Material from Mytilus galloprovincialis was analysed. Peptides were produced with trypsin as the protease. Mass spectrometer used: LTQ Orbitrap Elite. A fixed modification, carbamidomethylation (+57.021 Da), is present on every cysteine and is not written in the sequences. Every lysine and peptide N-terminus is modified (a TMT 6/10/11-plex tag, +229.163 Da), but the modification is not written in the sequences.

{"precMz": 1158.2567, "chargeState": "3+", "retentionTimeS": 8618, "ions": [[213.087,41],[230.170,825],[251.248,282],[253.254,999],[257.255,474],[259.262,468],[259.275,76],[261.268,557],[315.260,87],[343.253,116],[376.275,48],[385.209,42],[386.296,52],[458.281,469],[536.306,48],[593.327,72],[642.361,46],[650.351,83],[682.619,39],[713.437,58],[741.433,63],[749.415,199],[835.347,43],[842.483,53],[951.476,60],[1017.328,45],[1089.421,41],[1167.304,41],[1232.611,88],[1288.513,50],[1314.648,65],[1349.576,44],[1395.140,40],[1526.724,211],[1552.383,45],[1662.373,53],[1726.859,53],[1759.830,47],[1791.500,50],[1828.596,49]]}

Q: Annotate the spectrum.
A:
y1: 376.275
y2: 536.306
y3: 593.327
y4: 650.351
y5: 749.415
y7: 951.476
y10: 1314.648
y12: 1526.724
b1: 343.253
b2: 458.281
b4: 642.361
b5: 741.433
b6: 842.483
b9: 1232.611
a1: 315.260
a5: 713.437
int PSVT: 385.209
whole tag: 230.170

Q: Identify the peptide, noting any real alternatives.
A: IDPSVTMMQVEEKPDVTYSDVGGCK, very high, 99%

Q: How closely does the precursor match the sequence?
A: The calculated m/z comes out at 1158.2587, for an error of -1.8 ppm.

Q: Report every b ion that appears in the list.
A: b1, b2, b4, b5, b6 and b9.

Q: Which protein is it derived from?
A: 26S proteasome regulatory subunit 7 (MGAL_10B022921, A0A8B6D816), residues 159 to 183.